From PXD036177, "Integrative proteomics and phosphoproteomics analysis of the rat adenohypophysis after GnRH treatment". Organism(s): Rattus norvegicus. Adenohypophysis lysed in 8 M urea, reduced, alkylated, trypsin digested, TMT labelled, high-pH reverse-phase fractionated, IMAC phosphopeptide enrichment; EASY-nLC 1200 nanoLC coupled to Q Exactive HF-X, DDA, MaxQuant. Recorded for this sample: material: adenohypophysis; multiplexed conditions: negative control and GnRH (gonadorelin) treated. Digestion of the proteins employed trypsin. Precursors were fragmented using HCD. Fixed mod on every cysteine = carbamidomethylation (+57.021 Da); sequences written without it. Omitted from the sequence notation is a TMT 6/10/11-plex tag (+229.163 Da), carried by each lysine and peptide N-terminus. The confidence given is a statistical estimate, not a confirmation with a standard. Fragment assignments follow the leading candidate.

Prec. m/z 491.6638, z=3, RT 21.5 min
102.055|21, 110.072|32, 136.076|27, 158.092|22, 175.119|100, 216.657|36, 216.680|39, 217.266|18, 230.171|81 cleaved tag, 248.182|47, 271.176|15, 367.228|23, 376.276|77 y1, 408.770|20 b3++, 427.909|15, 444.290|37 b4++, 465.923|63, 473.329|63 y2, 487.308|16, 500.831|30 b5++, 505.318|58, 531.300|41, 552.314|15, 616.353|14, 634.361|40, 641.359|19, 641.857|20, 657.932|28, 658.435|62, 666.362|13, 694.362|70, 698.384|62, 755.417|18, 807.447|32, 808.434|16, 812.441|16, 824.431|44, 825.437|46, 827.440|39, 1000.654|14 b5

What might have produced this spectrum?
1) KTQALPK (98%)

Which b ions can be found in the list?
b3, b4 and b5.